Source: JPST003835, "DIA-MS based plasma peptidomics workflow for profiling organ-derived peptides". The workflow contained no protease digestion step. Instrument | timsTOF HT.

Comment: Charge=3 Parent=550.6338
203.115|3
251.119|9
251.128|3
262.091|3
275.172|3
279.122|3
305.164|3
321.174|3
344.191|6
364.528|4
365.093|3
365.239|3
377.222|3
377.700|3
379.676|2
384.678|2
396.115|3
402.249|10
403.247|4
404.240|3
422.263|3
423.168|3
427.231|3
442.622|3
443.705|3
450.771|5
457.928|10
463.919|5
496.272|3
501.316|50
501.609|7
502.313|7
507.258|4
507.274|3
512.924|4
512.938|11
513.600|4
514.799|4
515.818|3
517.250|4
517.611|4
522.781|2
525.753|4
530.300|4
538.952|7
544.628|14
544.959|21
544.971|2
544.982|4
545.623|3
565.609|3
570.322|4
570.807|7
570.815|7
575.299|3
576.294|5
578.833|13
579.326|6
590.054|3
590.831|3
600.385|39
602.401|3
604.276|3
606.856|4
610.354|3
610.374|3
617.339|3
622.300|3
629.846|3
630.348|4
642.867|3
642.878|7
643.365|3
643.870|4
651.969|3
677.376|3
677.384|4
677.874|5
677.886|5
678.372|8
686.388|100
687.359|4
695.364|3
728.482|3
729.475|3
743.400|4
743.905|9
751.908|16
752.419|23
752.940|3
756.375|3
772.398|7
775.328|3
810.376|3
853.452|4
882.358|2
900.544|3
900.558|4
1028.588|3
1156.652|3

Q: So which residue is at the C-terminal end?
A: Leucine or isoleucine, written L/I.

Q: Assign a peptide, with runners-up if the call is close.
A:
- FMSKQEGNKVVNRL, probability 0.99

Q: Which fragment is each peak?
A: 251.119 a2, 279.122 b2, 402.249 y3, 457.928 y12³⁺, 501.316 y4, 501.609 y13³⁺, 514.799 y9²⁺, 517.250 b9-NH3²⁺, 525.753 b9²⁺, 544.628 p-H2O³⁺, 544.959 p-NH3³⁺, 570.322 y10-NH3²⁺, 575.299 b10²⁺, 578.833 y10²⁺, 600.385 y5, 622.300 b5, 642.867 y11²⁺, 643.365 y11²⁺ isotope, 643.870 y11²⁺ 2nd isotope, 677.384 y12-H2O²⁺, 677.874 y12-NH3²⁺, 677.886 y12-H2O²⁺ isotope, 686.388 y12²⁺, 728.482 y6, 743.400 y13-NH3²⁺, 751.908 y13²⁺, 1028.588 y9, 1156.652 y10